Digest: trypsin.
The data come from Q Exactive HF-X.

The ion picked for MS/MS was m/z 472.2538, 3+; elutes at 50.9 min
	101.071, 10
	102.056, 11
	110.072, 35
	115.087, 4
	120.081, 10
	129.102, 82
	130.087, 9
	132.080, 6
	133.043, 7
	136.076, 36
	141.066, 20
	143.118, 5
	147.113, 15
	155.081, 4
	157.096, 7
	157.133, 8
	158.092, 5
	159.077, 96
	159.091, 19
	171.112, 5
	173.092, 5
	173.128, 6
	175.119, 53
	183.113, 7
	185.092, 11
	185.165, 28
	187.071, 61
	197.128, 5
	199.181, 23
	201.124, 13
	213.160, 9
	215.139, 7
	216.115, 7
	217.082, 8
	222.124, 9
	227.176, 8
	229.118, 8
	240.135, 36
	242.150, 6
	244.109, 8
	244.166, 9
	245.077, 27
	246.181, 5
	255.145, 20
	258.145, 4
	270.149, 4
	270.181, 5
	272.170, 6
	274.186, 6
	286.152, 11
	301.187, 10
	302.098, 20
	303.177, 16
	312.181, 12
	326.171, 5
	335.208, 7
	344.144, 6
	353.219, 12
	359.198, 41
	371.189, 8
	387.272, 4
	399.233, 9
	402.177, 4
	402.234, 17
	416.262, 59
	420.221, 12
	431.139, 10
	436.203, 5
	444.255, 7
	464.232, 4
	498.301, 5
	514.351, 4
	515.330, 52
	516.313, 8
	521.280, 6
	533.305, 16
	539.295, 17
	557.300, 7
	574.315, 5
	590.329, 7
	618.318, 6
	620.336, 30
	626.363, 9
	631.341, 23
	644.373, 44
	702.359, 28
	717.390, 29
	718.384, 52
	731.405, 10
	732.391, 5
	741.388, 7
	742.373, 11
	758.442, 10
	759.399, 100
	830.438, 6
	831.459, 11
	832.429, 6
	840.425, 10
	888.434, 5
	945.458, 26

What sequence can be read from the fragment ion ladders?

Precursor neutral mass is 1413.740 Da (m/z 472.2538, charge state 3+).

y series, read from the C-terminus, starting from water plus a proton (19.018):
y1 147.113: +128.095 = K
y2 244.166: +97.053 = P
y3 301.187: +57.021 = G
y4 402.234: +101.047 = T
y5 539.295: +137.061 = H
y6 702.359: +163.064 = Y
y7 888.434: +186.075 = W
y8 945.458: +57.024 = G
Final y -> MH+: 469.29 = a gap, not read here

Combined: (469.29 Da)GWYHTGPK. These steps give only the mass of each gap.

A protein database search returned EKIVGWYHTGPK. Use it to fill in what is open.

469.29 Da is EKIV, whose residues add up to 469.290.
Calculated mass 1413.740 Da; observed 1413.740 Da.

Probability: 0.99
Fragment annotation:
- a1, 102.056
- imm. H, 110.072
- y1-H2O, 129.102
- y1-NH3, 130.087
- imm. Y, 136.076
- y1, 147.113
- imm. W, 159.091
- b2-H2O, 240.135
- y2, 244.166
- b2, 258.145
- y5++, 270.149
- y3, 301.187
- b3-H2O, 353.219
- y4, 402.234
- y8-H2O++, 464.232
- y5-H2O, 521.280
- y5, 539.295
- y6, 702.359
- y7, 888.434
- y8, 945.458